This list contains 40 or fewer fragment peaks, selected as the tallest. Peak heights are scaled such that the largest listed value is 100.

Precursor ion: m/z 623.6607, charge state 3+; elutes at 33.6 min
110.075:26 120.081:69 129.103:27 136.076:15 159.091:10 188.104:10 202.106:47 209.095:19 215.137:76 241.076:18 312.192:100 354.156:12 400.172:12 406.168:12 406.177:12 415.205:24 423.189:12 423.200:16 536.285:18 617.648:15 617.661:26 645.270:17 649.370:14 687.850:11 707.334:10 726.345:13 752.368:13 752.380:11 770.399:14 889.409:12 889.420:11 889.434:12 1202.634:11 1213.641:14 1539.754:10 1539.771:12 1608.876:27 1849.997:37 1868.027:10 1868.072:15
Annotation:
m/z 215.137: y2 +PV
m/z 312.192: y3 +P
m/z 1202.634: y10
m/z 770.399: b7
m/z 209.095: b2-NH3
m/z 423.200: b4-H2O
m/z 536.285: b5-H2O
m/z 649.370: b6-H2O
m/z 752.380: b7-H2O
m/z 889.434: b8-H2O
m/z 1539.771: b13-H2O
m/z 617.661: parent-H2O 3+
m/z 241.076: int CH
m/z 354.156: int ICH
m/z 120.081: Imm-F
ID: QPNTLICHIDKFFPPV (0.90)
Modified residues: none; Formula: C88H133N21O22S; Monoisotopic mass: 1867.9655 Da; Share of listed intensity explained: 50%; Source protein: HLA class II histocompatibility antigen, DP alpha 1 chain (HLA-DPA1, P20036)

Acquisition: Species: Homo sapiens. Sample conditions: run type: fraction series; strain: IHW09004; material: HLA-homozygous B lymphoblastoid cells; medium: RPMI with 15% fetal bovine serum and sodium pyruvate; extract: HLA-DQ-bound peptides (SPVL3 antibody affinity eluate); fraction: RP-HPLC fraction 26. Protease digestion: not performed. Recorded on TripleTOF 5600.